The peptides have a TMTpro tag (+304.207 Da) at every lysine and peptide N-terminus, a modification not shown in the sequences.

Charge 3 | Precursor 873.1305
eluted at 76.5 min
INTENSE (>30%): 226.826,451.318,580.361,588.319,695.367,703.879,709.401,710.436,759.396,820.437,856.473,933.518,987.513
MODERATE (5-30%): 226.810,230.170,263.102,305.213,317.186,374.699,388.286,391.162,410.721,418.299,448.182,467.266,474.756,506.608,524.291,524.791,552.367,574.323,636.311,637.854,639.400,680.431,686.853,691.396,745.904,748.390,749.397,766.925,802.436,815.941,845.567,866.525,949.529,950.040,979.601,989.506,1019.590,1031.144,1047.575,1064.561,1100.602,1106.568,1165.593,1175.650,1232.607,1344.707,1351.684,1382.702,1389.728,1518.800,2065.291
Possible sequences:
  RGDDVTVQVDQIMFEEK (secure, 99%)
Mods: only the fixed ones | Theoretical neutral mass: 2616.3714 Da | Intensity explained: 50% | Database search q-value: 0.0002 | Protein match: 30S ribosomal protein S1 (B9G79_12765, A0A1Z3NA98) | Stretches of unproven order: R1-D3, V5-T6
Ions assigned: 695.367 [b10^2], 588.319 [b8^2], 759.396 [b11^2], 451.318 [y1], 987.513 [y5], 856.473 [y4], 709.401 [y3], 580.361 [y2], 637.854 [b9^2], 1389.728 [b10], 815.941 [b12^2], 374.699 [b4^2], 524.791 [b7^2 M+1], 524.291 [b7^2], 748.390 [b4], 1047.575 [b7], 305.213 [whole tag], 317.186 [b3^2], 691.396 [y3-18], 1100.602 [y6], 474.756 [b6^2], 686.853 [b10-17^2]

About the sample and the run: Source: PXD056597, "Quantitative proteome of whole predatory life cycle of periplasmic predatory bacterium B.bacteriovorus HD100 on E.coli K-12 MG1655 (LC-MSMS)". Sampled organism(s): Bdellovibrio bacteriovorus HD100. Sample details: strain: HD100 and K-12 MG1655; material: cell pellet; genotype: wild type; medium: Ca/HEPES buffer. enzyme=trypsin. Instrument = Orbitrap Fusion Lumos.